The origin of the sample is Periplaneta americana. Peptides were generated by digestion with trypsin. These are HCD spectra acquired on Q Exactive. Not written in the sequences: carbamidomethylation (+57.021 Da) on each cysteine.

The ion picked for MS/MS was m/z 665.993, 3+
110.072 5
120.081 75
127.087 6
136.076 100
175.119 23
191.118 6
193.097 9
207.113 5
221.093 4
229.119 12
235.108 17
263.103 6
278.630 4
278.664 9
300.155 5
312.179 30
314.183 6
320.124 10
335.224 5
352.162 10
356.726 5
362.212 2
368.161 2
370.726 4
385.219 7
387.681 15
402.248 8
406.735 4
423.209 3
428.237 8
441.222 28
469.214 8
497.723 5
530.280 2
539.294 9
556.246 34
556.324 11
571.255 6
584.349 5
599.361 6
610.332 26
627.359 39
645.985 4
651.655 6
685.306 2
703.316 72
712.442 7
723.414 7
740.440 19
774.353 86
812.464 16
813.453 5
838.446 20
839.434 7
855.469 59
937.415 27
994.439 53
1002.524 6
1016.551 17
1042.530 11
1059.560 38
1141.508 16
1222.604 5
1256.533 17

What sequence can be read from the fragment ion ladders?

The precursor m/z of 665.993 at charge 3+ translates to a neutral mass of 1994.957 Da.

y series | from C-terminus | start H2O + H+ (19.018):
y1 175.119: +156.101 = R
y2 312.179: +137.060 = H
y3 441.222: +129.043 = E
y4 556.246: +115.024 = D
y5 703.316: +147.070 = F
y6 774.353: +71.037 = A
y7 937.415: +163.062 = Y
y8 994.439: +57.024 = G
y9 1141.508: +147.069 = F
y10 1256.533: +115.025 = D
End of the y ladder to MH+: 739.43 = a gap (residues unknown)

We read the b series from the N-terminus, starting from a proton (1.007):
b ion 385.219: +384.212 = a gap (residues unknown)
b ion 556.324: +171.105 = K(+43.01)
b ion 627.359: +71.035 = A
b ion 740.440: +113.081 = L/I
b ion 855.469: +115.029 = D
b ion 1059.560: +204.091 = tentatively F + G, order unknown

What the steps support is [384.212]K(+43.01)ALDFGYAFDEHR; they leave the rest open. Read L as L or I.

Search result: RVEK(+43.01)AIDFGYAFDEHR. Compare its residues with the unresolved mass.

384.212 Da is RVE, whose residues add up to 384.212.
Calculated mass 1994.960 Da; observed 1994.957 Da.

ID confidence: very likely
Fragment annotation:
- imm. H, 110.072
- b2-NH3++, 120.081
- imm. Y, 136.076
- y1, 175.119
- int. GY-CO, 193.097
- int. YA-CO, 207.113
- int. GY, 221.093
- int. VE, 229.119
- int. YA, 235.108
- int. DF, 263.103
- y4++, 278.630
- b4++, 278.664
- int. AID, 300.155
- y2, 312.179
- b5++, 314.183
- int. DFG, 320.124
- y5++, 352.162
- b6-NH3++, 362.212
- int. FGY, 368.161
- b6++, 370.726
- b3, 385.219
- y6++, 387.681
- y3-H2O, 423.209
- b7++, 428.237
- y3, 441.222
- y7++, 469.214
- y8++, 497.723
- b9++, 530.280
- b4-NH3, 539.294
- y4, 556.246
- b4, 556.324
- y9++, 571.255
- a5, 599.361
- b5-NH3, 610.332
- b5, 627.359
- y11++, 685.306
- y5, 703.316
- b6-NH3, 723.414
- b6, 740.440
- y6, 774.353
- b7-NH3, 838.446
- b7, 855.469
- y7, 937.415
- y8, 994.439
- b9-NH3, 1042.530
- b9, 1059.560
- y9, 1141.508
- y10, 1256.533